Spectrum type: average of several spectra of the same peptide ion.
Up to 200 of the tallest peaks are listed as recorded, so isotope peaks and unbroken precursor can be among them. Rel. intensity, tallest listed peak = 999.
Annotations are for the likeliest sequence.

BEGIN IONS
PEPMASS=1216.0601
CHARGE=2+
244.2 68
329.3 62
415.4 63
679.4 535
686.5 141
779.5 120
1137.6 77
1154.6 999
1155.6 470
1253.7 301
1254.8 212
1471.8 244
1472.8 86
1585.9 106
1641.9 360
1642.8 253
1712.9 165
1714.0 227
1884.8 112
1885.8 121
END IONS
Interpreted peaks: 679.4 -> y6+, 1154.6 -> y11+, 1253.7 -> y12+ +V, 1641.9 -> y16+, 1712.9 -> y17+ +A, 1884.8 -> y19+ +GD, 1137.6 -> y11-NH3+, 1155.6 -> y11+ isotope, 1254.8 -> y12+ isotope, 1642.8 -> y16+ isotope, 1885.8 -> y19+ isotope
Top hit: LQFSAGDAGNGC[Carbamidomethyl]VGSMTVQAYAAR, 90%
Modifications: carbamidomethylation on C12
Molecular formula: C101H159N31O35S2
Backbone bonds with an ion: 6 of 23

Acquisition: Sample source (organism): Zea mays. Note that fragmentation was by HCD. Fragment tolerance: 0.5 m/z.